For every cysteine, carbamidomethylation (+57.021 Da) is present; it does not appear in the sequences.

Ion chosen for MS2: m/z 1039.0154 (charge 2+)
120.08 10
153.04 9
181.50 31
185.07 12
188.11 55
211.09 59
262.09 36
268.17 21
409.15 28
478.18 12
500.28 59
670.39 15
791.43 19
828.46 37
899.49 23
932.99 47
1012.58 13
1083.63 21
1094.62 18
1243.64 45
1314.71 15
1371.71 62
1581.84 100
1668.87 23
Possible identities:
1. M[Oxidation]NFSPLGACALAGTGLPIDR	0.99
Modified residues: oxidation on M1 | Molecular formula: C89H145N25O28S2 | Calculated mass: 2076.0132 Da | Explained intensity: 68% | Source protein: argininosuccinate lyase (KIW84_051596, A0A9D5AG87) | Residues: 264-283 | Taxon: Pisum sativum | Neutral mass: 2076.016 Da | Residues whose order the peaks leave open: M1-N2, P5-L6, G7-A8, G13-T14, G15-L16, P17-R20
Peaks accounted for:
500.28 y4
670.39 y6
828.46 y8
899.49 y9
1012.58 y10
1083.63 y11
1243.64 y12
1371.71 y14
1581.84 y16
791.43 y16++
1668.87 y17
262.09 b2
409.15 b3
478.18 b4-H2O
268.17 int(PLG)
120.08 immonium F

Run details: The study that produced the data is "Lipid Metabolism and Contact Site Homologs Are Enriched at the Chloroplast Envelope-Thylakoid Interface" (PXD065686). The sample under study is from Lathyrus oleraceus. Sample conditions: material: chloroplast membrane fraction; extract: sucrose gradient membrane fraction, in-gel tryptic digest. Peptides were produced with trypsin as the protease. MS/MS acquired on Orbitrap Eclipse.